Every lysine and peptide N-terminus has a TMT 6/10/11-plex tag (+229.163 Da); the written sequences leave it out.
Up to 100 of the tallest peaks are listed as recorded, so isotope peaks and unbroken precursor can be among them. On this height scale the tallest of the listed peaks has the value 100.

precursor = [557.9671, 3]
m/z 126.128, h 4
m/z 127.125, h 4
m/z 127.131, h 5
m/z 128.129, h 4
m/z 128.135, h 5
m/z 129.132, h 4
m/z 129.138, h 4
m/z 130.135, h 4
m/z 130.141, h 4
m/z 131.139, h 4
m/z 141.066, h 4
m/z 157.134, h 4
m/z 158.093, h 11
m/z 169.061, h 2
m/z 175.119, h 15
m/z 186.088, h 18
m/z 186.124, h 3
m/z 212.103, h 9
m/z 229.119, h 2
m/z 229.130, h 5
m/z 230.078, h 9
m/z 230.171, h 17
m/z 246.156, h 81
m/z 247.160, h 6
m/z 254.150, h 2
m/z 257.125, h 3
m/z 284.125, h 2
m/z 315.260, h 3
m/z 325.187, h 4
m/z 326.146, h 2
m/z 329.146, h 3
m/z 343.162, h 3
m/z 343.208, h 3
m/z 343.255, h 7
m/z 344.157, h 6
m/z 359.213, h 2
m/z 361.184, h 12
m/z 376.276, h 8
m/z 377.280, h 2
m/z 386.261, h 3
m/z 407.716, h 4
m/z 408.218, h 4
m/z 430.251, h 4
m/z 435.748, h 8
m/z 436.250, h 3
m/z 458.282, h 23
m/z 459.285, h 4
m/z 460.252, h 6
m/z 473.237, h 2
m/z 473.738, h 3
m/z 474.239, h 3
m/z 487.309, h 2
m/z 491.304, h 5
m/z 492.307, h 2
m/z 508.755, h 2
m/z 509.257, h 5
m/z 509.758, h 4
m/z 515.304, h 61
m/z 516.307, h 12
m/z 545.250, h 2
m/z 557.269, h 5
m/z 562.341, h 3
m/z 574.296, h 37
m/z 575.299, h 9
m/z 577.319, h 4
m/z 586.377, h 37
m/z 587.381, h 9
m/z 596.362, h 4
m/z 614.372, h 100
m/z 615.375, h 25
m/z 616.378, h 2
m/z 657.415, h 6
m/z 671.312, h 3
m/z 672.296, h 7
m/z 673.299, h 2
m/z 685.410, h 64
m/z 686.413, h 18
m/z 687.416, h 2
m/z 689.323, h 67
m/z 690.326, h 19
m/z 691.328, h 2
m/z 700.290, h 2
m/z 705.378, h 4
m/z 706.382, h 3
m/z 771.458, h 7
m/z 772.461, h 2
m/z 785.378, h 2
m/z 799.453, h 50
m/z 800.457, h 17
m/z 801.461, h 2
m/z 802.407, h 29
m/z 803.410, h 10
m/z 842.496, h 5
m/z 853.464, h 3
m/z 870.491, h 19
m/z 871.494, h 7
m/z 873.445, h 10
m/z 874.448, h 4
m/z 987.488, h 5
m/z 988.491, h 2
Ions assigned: 126.128 -> reporter ion; 127.125 -> reporter ion; 127.131 -> reporter ion; 128.129 -> reporter ion; 128.135 -> reporter ion; 129.132 -> reporter ion; 129.138 -> reporter ion; 130.135 -> reporter ion; 130.141 -> reporter ion; 131.139 -> reporter ion; 158.093 -> y1-17; 175.119 -> y1; 186.088 -> internal-AN; 229.119 -> internal-LD; 229.130 -> y2-17; 230.078 -> internal-DN; 230.171 -> intact tag; 246.156 -> y2; 247.160 -> y2 iso1; 257.125 -> internal-ANA; 315.260 -> a1; 329.146 -> internal-DNV; 343.162 -> internal-LDN; 343.255 -> b1; 344.157 -> y3-17; 361.184 -> y3; 458.282 -> b2; 459.285 -> b2 iso1; 460.252 -> y4; 487.309 -> a3; 515.304 -> b3; 516.307 -> b3 iso1; 574.296 -> y5; 575.299 -> y5 iso1; 586.377 -> a4; 587.381 -> a4 iso1; 596.362 -> b4-18; 614.372 -> b4; 615.375 -> b4 iso1; 616.378 -> b4 iso2; 657.415 -> a5; 671.312 -> y6-18; 672.296 -> y6-17; 673.299 -> y6-17 iso1; 685.410 -> b5; 686.413 -> b5 iso1; 687.416 -> b5 iso2; 689.323 -> y6; 690.326 -> y6 iso1; 691.328 -> y6 iso2; 771.458 -> a6; 772.461 -> a6 iso1; 785.378 -> y7-17; 799.453 -> b6; 800.457 -> b6 iso1; 801.461 -> b6 iso2; 802.407 -> y7; 803.410 -> y7 iso1; 842.496 -> a7; 853.464 -> b7-17; 870.491 -> b7; 871.494 -> b7 iso1; 873.445 -> y8; 874.448 -> y8 iso1; 987.488 -> y9; 988.491 -> y9 iso1
Putative peptide: LDGVANALDNVDAR
Confidence: very high, 99%
Modified residues: only the fixed ones
Monoisotopic mass: 1670.8791 Da
Intensity explained: 89%
Bond coverage: 13 of 13
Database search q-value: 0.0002
Measured neutral mass: 1670.879 Da

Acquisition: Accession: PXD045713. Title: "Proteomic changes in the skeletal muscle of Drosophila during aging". Origin (species): Drosophila melanogaster. Recorded for this sample: run type: fraction series; strain: w1118; material: thorax (skeletal muscle), male; mixed conditions: age 1 week and 8 weeks; fraction: 15. The protease used was trypsin. Acquisition details: instrument Orbitrap Fusion, fragmentation HCD.